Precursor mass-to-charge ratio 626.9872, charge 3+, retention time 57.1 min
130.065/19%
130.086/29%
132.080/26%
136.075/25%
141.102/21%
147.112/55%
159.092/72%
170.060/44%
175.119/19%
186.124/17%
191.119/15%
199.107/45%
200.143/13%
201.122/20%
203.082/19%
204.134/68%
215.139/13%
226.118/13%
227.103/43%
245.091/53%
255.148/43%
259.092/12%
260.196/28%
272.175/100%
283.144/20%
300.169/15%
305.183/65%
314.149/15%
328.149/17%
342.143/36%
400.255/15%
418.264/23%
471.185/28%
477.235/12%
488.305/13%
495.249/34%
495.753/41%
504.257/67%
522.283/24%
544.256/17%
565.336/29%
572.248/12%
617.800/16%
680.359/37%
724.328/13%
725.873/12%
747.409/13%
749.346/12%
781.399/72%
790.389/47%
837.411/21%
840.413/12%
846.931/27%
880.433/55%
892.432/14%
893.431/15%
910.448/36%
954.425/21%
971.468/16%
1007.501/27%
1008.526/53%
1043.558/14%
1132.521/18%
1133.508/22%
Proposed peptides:
1. WIEEEAIKGGYDVEIK	0.99
Modified residues: none
Calculated monoisotopic mass: 1877.9411 Da
Precursor error: -0.7 ppm
Intensity explained: 32%
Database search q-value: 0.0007
Observed mass: 1877.940 Da
Marked peaks: 130.086 y1-NH3+, 136.075 immonium Y, 147.112 y1+, 159.092 immonium W, 260.196 y2+, 272.175 a2+, 300.169 b2+, 488.305 y4+, 725.873 y13++, 781.399 y14-H2O++, 790.389 y14++, 846.931 y15++, 880.433 y8+, 1008.526 y9+

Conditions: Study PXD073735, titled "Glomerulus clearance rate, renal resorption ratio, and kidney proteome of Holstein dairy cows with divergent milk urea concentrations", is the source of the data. Taxonomy: Bos taurus. Sample conditions: strain: German Holstein; material: kidney cortex and medulla; medium: total mixed ration, 15% crude protein. Peptides were generated by digestion with trypsin. Data were collected on Q Exactive HF.